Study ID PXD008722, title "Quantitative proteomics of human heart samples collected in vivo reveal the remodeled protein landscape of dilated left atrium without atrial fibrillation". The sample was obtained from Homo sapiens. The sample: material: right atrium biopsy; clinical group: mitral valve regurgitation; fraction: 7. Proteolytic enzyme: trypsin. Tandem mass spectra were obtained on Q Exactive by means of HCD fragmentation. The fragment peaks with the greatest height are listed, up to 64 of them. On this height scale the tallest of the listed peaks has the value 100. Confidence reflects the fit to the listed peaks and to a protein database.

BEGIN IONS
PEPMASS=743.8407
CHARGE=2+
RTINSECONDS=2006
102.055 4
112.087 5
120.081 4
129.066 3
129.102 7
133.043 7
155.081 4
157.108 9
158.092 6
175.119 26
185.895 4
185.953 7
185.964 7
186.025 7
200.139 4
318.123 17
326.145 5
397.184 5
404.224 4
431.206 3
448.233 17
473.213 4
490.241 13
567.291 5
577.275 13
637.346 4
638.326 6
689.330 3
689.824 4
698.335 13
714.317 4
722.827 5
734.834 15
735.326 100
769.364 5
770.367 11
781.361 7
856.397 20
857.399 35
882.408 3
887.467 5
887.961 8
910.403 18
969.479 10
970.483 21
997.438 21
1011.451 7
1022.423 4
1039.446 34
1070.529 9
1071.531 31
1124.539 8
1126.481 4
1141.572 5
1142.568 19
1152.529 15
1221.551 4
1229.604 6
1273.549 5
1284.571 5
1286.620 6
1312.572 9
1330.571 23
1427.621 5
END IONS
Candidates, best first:
1) RGFEGSFEELC[+57.0215]R (prob. 99%)
PTMs: carbamidomethylation on C11 | Chemical formula: C63H95N19O21S | Calculated mass: 1485.6671 Da | Precursor mass error: -0.1 ppm | Explained intensity: 55% | Protein match: Long-chain-fatty-acid--CoA ligase 1 (ACSL1, P33121) | Location: 615-626 | Protein's organism: Homo sapiens | Neutral mass: 1485.667 Da
What each peak is: imm. E = 102.055; imm. R-NH3 = 112.087; imm. F = 120.081; imm. C(cam) = 133.043; y1-H2O = 157.108; y1-NH3 = 158.092; y1 = 175.119; y2-NH3 = 318.123; y3-NH3 = 431.206; y3 = 448.233; b4-NH3 = 473.213; b4 = 490.241; y4 = 577.275; p-H2O^2 = 734.834; p-NH3^2 = 735.326; b7 = 781.361; a8 = 882.408; b8 = 910.403; y8 = 997.438; a9 = 1011.451; b9-NH3 = 1022.423; b9 = 1039.446; a10 = 1124.539; y9 = 1126.481; b10 = 1152.529; y10 = 1273.549; y11 = 1330.571